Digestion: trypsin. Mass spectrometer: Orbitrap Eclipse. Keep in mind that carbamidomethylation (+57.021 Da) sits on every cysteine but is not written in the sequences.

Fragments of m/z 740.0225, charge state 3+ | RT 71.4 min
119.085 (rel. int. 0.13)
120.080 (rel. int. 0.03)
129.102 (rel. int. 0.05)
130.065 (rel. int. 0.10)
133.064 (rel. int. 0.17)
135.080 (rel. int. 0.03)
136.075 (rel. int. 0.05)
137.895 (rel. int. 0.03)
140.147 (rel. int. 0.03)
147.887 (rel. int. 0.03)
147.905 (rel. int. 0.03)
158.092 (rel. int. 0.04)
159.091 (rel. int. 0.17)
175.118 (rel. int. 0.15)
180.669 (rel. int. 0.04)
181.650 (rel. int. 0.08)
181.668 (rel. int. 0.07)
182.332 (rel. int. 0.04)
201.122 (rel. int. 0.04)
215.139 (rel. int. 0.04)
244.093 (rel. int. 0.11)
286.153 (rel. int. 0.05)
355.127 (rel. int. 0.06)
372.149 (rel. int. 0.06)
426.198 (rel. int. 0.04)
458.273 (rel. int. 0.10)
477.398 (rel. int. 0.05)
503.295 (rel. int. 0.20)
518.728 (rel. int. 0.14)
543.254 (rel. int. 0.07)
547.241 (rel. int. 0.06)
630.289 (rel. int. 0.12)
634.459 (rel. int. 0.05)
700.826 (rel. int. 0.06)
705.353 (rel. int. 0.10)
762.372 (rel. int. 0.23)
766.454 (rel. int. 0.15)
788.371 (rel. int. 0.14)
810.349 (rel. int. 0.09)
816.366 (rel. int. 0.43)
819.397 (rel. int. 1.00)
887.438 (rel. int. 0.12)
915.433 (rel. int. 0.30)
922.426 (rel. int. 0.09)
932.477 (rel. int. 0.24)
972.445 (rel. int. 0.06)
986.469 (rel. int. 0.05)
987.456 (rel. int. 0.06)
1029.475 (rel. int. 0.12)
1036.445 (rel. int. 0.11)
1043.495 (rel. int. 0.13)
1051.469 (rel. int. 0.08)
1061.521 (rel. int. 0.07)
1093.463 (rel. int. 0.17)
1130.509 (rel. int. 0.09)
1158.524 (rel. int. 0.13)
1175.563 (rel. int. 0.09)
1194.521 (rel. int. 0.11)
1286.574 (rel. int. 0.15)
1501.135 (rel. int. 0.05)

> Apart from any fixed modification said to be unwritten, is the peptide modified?
None to report.

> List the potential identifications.
1. GRAEESWVQDQLGGSDAAVSR	99%

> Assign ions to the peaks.
ion	m/z
y(1)-NH3	158.09
imm. W	159.09
y(1)	175.12
internal QD	244.09
internal WV	286.15
internal QDQ	372.15
y(5)	503.30
b(5)	543.25
b(6)	630.29
y(7)	705.35
y(8)	762.37
a(7)	788.37
b(7)	816.37
y(9)	819.40
a(8)	887.44
b(8)	915.43
y(10)	932.48
b(9)	1043.50
b(10)	1158.52
y(12)	1175.56
b(11)	1286.57

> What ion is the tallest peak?
m/z 819.397 is y(9): the last 9 residues (GGSDAAVSR), charge 1+.